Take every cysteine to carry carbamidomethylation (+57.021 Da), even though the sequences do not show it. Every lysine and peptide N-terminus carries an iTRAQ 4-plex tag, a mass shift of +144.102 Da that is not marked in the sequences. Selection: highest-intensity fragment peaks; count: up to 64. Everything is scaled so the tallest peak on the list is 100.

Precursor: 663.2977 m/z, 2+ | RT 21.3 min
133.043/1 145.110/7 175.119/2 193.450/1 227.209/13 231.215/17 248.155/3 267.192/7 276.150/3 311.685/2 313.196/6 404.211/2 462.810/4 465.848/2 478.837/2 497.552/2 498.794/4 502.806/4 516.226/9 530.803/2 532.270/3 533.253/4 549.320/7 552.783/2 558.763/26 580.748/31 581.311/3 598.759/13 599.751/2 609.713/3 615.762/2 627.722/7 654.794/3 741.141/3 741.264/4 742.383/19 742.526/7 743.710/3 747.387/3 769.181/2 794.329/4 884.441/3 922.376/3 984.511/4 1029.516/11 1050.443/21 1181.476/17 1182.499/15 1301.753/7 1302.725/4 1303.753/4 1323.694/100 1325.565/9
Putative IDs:
1. MQQTCPTCR, strong
Formula: C48[13C]3H88N17[15N]O17S3
Calculated monoisotopic mass: 1324.5808 Da
Error: +0.0 ppm
Backbone bonds with an ion: 5 of 8
Source protein: Chaperone protein DnaJ (dnaJ, Q5F5M1)
Location: 182-190
Organism: Neisseria gonorrhoeae
Observed mass: 1324.581 Da
Stretches of unproven order: T4-C5, P6-C8
Peak identities:
* 175.119 = y1 +R
* 533.253 = y4 +PTC
* 794.329 = y6 +TC
* 922.376 = y7 +Q
* 1050.443 = y8 +Q
* 276.150 = b1 +M
* 404.211 = b2 +Q
* 532.270 = b3 +Q
* 516.226 = y4-17
* 248.155 = a1
* 654.794 = precursor-17^2
* 133.043 = immonium C(cam)
* 145.110 = whole tag

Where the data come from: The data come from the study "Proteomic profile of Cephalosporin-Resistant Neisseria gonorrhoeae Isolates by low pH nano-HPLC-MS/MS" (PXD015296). Sample from Neisseria gonorrhoeae. Recorded for this sample: material: cells; medium: GC agar; time: 20 h growth; extract: whole-cell lysate, tryptic peptides; itraq channels: reference strain ATCC 49226 (114) and three cephalosporin-resistant clinical isolates (115, 116, 117). Peptides were generated by digestion with trypsin. The instrument in this experiment was Q Exactive.